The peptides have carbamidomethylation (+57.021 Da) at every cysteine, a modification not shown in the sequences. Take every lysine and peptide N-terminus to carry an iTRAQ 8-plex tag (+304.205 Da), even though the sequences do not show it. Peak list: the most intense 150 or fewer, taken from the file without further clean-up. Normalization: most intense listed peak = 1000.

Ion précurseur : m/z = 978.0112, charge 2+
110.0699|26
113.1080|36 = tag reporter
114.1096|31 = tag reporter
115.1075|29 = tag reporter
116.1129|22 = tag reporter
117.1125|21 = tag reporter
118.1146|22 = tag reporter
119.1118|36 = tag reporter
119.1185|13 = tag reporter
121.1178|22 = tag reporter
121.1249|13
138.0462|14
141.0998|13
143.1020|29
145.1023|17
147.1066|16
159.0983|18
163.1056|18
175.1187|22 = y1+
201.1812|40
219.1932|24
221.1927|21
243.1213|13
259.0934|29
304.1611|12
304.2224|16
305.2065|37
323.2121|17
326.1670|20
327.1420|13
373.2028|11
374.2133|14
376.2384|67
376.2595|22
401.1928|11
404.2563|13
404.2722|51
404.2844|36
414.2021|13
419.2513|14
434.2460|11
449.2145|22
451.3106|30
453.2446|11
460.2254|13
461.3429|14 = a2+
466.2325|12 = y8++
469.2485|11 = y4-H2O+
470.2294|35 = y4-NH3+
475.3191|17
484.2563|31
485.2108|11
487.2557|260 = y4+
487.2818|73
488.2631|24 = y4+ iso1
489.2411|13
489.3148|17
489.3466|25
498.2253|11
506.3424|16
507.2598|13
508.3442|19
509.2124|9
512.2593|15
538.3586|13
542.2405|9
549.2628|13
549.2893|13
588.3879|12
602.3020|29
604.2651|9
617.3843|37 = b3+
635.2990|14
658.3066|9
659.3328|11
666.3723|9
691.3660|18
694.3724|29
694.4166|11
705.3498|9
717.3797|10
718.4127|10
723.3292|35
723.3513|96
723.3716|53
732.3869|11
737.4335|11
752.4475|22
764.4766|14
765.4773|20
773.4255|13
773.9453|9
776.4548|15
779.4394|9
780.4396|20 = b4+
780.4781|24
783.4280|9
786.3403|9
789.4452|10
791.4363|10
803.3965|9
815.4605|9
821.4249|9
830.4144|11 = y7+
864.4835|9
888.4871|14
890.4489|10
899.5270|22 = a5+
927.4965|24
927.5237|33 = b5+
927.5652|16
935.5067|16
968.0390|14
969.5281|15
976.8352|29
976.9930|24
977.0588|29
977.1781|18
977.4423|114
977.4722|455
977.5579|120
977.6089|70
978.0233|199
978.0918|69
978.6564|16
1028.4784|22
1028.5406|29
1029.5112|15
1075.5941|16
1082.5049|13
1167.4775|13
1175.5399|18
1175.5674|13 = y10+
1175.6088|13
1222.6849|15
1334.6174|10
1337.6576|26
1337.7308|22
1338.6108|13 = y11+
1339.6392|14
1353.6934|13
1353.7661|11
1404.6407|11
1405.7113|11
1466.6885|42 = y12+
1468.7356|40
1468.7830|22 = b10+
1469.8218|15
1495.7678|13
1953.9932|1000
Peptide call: ALQYFPTVEDPNTR 98%
Chemical formula: C81[13C]7H135N22[15N]O27
Precursor error: -1.3 ppm
Share of listed intensity explained: 16%
Bond coverage: 8 of 13
Residues whose order the peaks leave open: A1-L2, V8-D10, P11-T13

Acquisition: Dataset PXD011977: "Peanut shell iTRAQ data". Taxonomy: Arachis hypogaea. Experimental condition: run type: fraction series; material: shell; extract: high-pH reversed-phase peptide fraction; itraq channels: mixed treatment conditions. Enzymatic digestion was performed using trypsin. Mass spectrometer used: TripleTOF 5600.